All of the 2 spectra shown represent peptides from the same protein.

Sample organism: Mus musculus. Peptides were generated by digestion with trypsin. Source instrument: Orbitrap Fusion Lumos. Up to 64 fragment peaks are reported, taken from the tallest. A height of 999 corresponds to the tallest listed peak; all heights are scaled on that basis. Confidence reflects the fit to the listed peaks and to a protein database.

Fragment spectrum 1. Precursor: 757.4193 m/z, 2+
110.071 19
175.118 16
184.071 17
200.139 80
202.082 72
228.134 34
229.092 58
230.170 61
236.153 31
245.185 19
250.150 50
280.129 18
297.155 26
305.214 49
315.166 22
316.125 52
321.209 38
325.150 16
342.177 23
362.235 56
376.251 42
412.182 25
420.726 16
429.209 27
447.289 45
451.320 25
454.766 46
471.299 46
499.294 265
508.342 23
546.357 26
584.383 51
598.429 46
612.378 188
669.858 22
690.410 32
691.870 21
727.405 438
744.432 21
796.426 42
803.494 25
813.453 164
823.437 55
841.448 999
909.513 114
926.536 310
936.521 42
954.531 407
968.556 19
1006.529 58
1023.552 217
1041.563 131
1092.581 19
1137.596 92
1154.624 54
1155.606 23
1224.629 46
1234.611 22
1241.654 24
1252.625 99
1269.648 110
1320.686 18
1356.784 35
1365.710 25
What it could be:
- [TMTpro]-GHLDNISNNLL (prob. 0.99)
Peak assignments: y2 = 245.19; b1 = 362.24; b2 = 499.29; b3 = 612.38; b4 = 727.41; b5 = 841.45; b6 = 954.53; b7 = 1041.56; b8 = 1155.61; b9 = 1269.65; b10²⁺ = 691.87; b5-H2O = 823.44; b6-H2O = 936.52; b7-H2O = 1023.55; b8-H2O = 1137.60; b9-NH3 = 1252.63; b10-NH3 = 1365.71; a2 = 471.30; a3 = 584.38; a5 = 813.45; a6 = 926.54; a9 = 1241.65; int SN-H2O = 184.07; int NI-CO = 200.14; int SN = 202.08; int NI = 228.13; int NN = 229.09; int NIS-H2O = 297.16; int NIS = 315.17; int SNN = 316.13; int NNL = 342.18; int NISN = 429.21; immonium H = 110.07; intact tag = 305.21

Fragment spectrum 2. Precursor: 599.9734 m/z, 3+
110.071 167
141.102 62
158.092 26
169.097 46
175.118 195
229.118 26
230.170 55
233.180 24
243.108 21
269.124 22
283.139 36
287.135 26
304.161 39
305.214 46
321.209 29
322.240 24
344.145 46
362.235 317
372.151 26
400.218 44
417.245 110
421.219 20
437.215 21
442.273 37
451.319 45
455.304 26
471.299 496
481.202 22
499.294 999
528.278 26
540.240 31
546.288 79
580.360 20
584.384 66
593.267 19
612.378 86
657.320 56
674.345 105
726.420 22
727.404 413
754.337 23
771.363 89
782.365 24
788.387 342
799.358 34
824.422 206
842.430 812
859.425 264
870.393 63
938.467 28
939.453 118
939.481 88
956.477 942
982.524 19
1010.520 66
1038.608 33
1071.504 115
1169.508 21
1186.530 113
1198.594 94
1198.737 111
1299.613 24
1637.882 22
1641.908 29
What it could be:
- [TMTpro]-GHLDDPANQEIER (prob. 0.99)
Peak assignments: y1 = 175.12; y2 = 304.16; y3 = 417.25; y4 = 546.29; y5 = 674.35; y6 = 788.39; y7 = 859.43; y8 = 956.48; y9 = 1071.50; y10 = 1186.53; y11 = 1299.61; b1 = 362.24; b2 = 499.29; b3 = 612.38; b4 = 727.40; b5 = 842.43; b6 = 939.48; b7 = 1010.52; y1-NH3 = 158.09; y2-NH3 = 287.14; y3-NH3 = 400.22; y4-H2O = 528.28; y5-NH3 = 657.32; y6-NH3 = 771.36; y8-H2O = 938.47; y8-NH3 = 939.45; y10-NH3 = 1169.51; b5-H2O = 824.42; a2 = 471.30; a3 = 584.38; a7 = 982.52; int PA-CO = 141.10; int PA = 169.10; int LD = 229.12; int NQ = 243.11; int PAN = 283.14; int LDD = 344.15; int NQE = 372.15; int HLDD = 481.20; int PANQE = 540.24; immonium H = 110.07; intact tag = 305.21

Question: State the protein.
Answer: Aconitate hydratase, mitochondrial (Aco2, Q99KI0).

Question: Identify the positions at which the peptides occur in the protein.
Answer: GHLDDPANQEIER (72-84), GHLDNISNNLL (608-618).

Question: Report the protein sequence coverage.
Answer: 3% (24 of 780 residues).